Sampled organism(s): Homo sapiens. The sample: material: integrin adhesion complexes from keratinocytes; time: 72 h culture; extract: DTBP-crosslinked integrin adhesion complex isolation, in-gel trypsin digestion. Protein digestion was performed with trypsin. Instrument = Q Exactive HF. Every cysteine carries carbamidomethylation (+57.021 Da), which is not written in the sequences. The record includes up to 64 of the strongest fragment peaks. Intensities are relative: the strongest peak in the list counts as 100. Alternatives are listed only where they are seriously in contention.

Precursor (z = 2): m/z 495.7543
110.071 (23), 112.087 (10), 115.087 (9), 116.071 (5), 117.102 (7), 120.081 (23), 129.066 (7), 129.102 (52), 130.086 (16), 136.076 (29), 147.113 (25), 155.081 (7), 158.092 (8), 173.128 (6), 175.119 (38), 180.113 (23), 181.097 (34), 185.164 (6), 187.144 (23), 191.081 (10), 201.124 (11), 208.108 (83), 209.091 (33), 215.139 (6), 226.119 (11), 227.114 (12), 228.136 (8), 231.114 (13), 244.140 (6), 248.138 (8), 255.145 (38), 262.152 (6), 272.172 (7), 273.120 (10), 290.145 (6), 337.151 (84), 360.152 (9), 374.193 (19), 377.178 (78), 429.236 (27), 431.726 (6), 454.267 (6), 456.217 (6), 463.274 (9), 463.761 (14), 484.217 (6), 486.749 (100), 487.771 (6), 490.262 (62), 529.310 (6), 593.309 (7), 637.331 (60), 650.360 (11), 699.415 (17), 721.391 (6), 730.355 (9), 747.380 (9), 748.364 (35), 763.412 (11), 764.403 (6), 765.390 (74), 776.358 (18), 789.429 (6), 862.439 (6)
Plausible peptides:
* QPQFISRD, probability 0.99
Elemental formula: C43H67N13O14
Calculated mass: 989.4930 Da
Bonds covered: 7 of 7
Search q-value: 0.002
Species: Homo sapiens
Peptide ends: one end was not made by the enzyme
Interpreted peaks:
  112.087 imm R-NH3
  120.081 imm F
  173.128 internal IS-CO
  201.124 internal IS
  208.108 b2-H2O
  209.091 b2-NH3
  226.119 b2
  244.140 internal SR
  273.120 y2-NH3
  290.145 y2
  337.151 b3-NH3
  360.152 y3-NH3
  374.193 y6-H2O 2+
  377.178 y3
  429.236 b7 2+
  431.726 y7 2+
  484.217 b4-NH3
  486.749 precursor-H2O 2+
  490.262 y4
  637.331 y5
  747.380 y6-H2O
  748.364 y6-NH3
  765.390 y6
  862.439 y7